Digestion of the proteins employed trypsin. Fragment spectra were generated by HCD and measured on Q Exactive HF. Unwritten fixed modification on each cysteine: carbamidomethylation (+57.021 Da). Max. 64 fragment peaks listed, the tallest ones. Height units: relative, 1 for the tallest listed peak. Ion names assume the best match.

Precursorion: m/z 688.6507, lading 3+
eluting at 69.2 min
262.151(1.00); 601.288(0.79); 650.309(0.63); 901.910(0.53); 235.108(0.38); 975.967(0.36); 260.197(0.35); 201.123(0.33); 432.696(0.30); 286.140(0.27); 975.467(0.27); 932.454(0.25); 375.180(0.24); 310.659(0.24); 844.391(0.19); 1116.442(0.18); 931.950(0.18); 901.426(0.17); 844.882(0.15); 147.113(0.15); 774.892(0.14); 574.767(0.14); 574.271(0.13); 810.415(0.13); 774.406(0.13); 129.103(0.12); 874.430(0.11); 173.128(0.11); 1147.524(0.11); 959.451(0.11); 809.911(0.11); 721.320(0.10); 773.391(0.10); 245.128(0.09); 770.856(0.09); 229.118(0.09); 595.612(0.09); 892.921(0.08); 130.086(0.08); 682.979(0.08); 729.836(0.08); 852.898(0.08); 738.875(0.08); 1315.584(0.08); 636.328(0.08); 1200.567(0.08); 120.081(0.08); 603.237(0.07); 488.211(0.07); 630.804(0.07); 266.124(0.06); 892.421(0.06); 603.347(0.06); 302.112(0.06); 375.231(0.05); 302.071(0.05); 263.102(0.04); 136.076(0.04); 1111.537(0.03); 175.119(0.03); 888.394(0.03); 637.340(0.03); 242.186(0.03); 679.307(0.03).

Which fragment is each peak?
120.081 = F immonium, 175.119 = y1, 235.108 = a2, 245.128 = y2-NH3, 262.151 = y2, 263.102 = b2, 310.659 = y5^2, 375.180 = y6^2, 432.696 = y7^2, 488.211 = internal DESR, 601.288 = y15^3, 650.309 = y16^3, 682.979 = p-NH3^3, 721.320 = y12-NH3^2, 729.836 = y12^2, 770.856 = y13-NH3^2, 844.391 = b14^2, 852.898 = y14^2, 892.421 = y15-H2O^2, 892.921 = y15-NH3^2, 901.426 = y15^2, 901.910 = b15^2, 1200.567 = b10, 1315.584 = b11

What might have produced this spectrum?
DFPFVPRPEDDESRDSR 99%